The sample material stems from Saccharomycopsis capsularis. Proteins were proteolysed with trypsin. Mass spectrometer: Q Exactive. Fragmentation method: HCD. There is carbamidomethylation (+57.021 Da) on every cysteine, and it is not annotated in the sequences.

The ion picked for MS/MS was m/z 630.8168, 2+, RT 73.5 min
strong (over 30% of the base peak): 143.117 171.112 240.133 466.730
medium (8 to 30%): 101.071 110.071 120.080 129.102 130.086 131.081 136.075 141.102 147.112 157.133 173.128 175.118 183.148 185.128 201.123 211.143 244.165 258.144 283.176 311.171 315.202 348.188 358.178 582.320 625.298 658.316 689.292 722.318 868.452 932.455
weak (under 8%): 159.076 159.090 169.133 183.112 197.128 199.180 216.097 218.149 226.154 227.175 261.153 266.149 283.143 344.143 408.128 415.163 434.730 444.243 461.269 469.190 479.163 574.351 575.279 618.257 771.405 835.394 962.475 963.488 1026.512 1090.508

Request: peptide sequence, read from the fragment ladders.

Converting the precursor at m/z 630.8168 (2+) to neutral mass gives 1259.619 Da.

y series, reading in from the C-terminus, initial value water plus a proton (19.018):
y1 147.112: +128.094 = K
y2 244.165: +97.053 = P
y3 315.202: +71.037 = A
y4 444.243: +129.041 = E
y5 575.279: +131.036 = M
y6 722.318: +147.039 = M(+15.99)
y7 835.394: +113.076 = L/I
y8 932.455: +97.061 = P
y10 1090.508: +158.053 = a gap that may be A + S, or G + T (this step gives no order)
Gap between the last y ion and the whole peptide (MH+): 170.12 = a gap that may be A + V, or G + L/I (this step gives no order)

b ladder as read from the N-terminus, with a proton (1.007) as the base:
b2 171.112: +170.105 = a gap that may be A + V, or G + L/I (this step gives no order)
b3 258.144: +87.032 = S

From b 258.144, y 932.455 and the neutral mass: 71.03 = A

What the steps support is (170.105 Da)SAPLM(ox)MEAPK; they leave the rest open. Each L may be isoleucine.

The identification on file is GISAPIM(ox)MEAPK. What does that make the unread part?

- GI: calculated 170.106, observed 170.105
Peptide mass: 1259.625 Da (calculated).

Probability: 0.90
Other candidates: GISAPIMM(ox)EAPK - 0.10
Fragment annotation for the first candidate:
- y1-H2O+, 129.10
- y1-NH3+, 130.09
- internal SA-CO, 131.08
- a2+, 143.12
- y1+, 147.11
- internal SA, 159.08
- b2+, 171.11
- internal IS-CO, 173.13
- internal IS-H2O, 183.11
- internal PI-CO, 183.15
- internal IS, 201.12
- internal PI, 211.14
- y2-H2O+, 226.15
- b3-H2O+, 240.13
- y2+, 244.17
- b3+, 258.14
- b4-H2O+, 311.17
- y3+, 315.20
- internal PIM(ox), 358.18
- y8-CH4SO++, 434.73
- y4+, 444.24
- y8++, 466.73
- internal M(ox)MEA, 479.16
- y5+, 575.28
- internal PIM(ox)ME, 618.26
- y6-CH4SO+, 658.32
- internal PIM(ox)MEA, 689.29
- y6+, 722.32
- y7-CH4SO+, 771.41
- y7+, 835.39
- y8-CH4SO+, 868.45
- y8+, 932.46
- y10+, 1090.51